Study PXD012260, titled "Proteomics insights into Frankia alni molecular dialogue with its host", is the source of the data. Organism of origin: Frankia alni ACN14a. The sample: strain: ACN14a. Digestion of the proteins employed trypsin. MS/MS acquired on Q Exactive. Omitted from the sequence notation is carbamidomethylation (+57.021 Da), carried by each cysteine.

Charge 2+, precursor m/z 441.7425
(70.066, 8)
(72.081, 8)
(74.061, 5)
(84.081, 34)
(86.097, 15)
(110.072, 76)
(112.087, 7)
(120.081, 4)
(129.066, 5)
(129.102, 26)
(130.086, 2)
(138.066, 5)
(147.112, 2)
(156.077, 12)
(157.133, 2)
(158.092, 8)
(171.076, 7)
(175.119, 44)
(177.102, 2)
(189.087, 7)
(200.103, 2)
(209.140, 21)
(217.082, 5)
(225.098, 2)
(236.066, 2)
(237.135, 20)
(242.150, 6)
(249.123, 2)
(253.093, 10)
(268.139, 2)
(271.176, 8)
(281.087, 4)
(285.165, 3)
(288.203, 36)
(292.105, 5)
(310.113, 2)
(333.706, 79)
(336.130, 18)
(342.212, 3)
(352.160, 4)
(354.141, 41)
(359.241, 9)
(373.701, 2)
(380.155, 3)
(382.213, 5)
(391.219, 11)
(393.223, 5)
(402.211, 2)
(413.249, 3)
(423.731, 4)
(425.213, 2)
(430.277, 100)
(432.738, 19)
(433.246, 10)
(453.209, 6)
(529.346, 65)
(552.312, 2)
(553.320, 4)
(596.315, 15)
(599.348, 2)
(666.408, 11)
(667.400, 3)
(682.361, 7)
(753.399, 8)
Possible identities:
* TDHVAALR (99%)
Modifications: none
Formula: C37H63N13O12
Theoretical neutral mass: 881.4719 Da
Mass error: -1.7 ppm
Backbone bonds with an ion: 7 of 7
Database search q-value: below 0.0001
Protein match: NAD dependent epimerase/dehydratase family (FRAAL5153, Q0RFF2)
Species: Frankia alni
Neutral mass: 881.470 Da
Fragment matches: imm(V) 72.081, a1 74.061, imm(L/I) 86.097, imm(H) 110.072, imm(R-NH3) 112.087, y1-NH3 158.092, y1 175.119, a2 189.087, int(HV-CO) 209.140, b2 217.082, int(DH-CO) 225.098, int(HV) 237.135, int(VAA) 242.150, int(DH) 253.093, y2-NH3 271.176, y2 288.203, y6++ 333.706, b3-H2O 336.130, y3-NH3 342.212, int(DHV) 352.160, b3 354.141, y3 359.241, y7-H2O++ 382.213, y7++ 391.219, y4-NH3 413.249, a4 425.213, y4 430.277, precursor-H2O++ 432.738, b4 453.209, y5 529.346, y6 666.408